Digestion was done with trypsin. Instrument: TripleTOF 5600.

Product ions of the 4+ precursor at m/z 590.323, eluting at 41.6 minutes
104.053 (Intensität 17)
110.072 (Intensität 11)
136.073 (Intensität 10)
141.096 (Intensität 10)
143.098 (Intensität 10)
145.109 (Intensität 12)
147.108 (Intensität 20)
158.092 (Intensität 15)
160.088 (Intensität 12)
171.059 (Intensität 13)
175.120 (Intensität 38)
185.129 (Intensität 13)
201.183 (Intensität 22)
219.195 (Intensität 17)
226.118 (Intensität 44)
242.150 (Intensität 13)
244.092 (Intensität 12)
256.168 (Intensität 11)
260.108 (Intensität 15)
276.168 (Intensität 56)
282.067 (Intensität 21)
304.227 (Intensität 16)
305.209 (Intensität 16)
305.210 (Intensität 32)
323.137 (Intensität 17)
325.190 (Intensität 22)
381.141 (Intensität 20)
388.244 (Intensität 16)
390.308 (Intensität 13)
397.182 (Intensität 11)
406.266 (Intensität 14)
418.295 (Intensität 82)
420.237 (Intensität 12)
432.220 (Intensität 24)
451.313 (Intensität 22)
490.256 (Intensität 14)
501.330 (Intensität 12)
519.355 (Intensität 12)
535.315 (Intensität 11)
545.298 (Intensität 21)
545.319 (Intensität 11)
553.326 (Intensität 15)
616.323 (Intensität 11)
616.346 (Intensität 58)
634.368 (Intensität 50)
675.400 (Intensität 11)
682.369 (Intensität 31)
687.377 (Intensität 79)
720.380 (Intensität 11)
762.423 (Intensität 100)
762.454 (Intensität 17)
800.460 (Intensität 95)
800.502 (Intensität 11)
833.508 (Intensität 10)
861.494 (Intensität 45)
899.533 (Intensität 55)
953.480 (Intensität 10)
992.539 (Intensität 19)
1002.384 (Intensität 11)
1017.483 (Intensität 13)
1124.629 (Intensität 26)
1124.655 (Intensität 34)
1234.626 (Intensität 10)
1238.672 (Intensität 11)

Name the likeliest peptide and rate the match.
(+304.21)-LTDQVMQNPQVLAALQER, probability 0.99

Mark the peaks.
104.053,imm(M)
158.092,y(1)-17
175.120,y(1)
185.129,internal-LA
226.118,internal-PQ
242.150,internal-LQ
244.092,internal-DQ
260.108,internal-MQ
305.210,whole tag
390.308,a(1)
418.295,b(1)
432.220,y(3)
501.330,b(2)-18
545.298,y(4)
616.346,y(5)
634.368,b(3)
687.377,y(6)
762.423,b(4)
800.460,y(7)
861.494,b(5)
899.533,y(8)
992.539,b(6)
1124.655,y(10)
1234.626,b(8)
1238.672,y(11)